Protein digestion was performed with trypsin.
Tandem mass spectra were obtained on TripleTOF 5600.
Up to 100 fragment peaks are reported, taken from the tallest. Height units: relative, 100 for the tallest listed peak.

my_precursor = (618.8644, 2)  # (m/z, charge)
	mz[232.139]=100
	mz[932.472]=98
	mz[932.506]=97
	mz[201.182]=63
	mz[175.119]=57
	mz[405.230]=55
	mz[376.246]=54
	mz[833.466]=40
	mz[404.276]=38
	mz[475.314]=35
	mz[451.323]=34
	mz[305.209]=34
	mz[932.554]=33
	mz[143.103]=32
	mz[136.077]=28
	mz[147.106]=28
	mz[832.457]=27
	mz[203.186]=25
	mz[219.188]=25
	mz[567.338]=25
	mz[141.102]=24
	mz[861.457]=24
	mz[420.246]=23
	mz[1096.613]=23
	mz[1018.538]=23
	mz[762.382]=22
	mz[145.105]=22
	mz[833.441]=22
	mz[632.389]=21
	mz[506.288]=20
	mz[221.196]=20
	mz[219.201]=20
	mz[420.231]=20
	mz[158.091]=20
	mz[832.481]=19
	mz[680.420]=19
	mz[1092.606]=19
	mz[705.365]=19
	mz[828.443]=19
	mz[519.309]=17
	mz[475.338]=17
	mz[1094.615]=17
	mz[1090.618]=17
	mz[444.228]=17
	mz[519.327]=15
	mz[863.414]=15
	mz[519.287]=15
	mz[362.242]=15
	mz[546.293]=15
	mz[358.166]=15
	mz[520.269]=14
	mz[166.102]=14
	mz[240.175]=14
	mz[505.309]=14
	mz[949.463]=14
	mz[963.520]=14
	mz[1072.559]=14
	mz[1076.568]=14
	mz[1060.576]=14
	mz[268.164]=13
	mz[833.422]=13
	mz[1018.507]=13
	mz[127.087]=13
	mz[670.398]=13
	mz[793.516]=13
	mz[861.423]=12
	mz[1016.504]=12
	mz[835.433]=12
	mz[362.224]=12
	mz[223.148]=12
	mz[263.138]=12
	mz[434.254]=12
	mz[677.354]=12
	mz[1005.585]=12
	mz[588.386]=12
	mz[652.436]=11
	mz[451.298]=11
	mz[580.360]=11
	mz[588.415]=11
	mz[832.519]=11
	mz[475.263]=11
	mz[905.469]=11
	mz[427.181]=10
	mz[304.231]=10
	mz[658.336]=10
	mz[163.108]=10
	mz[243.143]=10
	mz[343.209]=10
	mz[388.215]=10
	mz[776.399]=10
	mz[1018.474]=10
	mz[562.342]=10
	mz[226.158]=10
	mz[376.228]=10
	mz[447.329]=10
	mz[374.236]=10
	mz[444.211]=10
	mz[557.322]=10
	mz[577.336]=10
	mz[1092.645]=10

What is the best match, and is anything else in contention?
{"(+304.21)-VYLLPDGR": 0.99}

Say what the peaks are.
y1 +R at 175.119; y2 +G at 232.139; y4 +PD at 444.228; y6 +LL at 670.398; y7 +Y at 833.441; b1 +(+304.21)-V at 404.276; b2 +Y at 567.338; b3 +L at 680.420; b4 +L at 793.516; b6 +PD at 1005.585; y1-NH3 at 158.091; a3 at 652.436; imm. Y at 136.077; whole tag at 305.209

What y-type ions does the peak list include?
y1, y2, y4, y6 and y7.

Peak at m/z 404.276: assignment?
It is b1 at m/z 404.276: the first residue (V), charge 1+.

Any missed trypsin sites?
It has none.